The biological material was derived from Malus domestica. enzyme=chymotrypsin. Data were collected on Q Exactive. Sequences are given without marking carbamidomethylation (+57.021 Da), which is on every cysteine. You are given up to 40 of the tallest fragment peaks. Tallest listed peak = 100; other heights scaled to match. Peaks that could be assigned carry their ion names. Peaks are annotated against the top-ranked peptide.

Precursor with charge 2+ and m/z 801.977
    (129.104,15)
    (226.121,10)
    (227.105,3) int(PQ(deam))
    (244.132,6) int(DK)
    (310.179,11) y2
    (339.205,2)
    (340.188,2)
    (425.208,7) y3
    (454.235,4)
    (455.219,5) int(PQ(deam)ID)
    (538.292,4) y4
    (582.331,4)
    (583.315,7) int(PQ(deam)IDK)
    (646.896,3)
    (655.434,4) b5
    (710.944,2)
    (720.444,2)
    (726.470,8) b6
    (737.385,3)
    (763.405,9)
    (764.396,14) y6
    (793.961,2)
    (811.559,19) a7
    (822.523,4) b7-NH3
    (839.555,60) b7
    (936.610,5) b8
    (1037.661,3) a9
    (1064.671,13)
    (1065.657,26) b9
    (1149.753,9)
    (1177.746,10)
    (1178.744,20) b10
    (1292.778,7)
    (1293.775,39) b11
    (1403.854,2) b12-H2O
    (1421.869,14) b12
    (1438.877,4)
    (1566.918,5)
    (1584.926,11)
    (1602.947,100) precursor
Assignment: KKRIEAIPQ(deam)IDKY (50%) or KKRIEAIPQIDKY via the M+1 peak (50%)
The extra dalton could be deamidation or an isotope peak.
Protein's organism: Schistosoma japonicum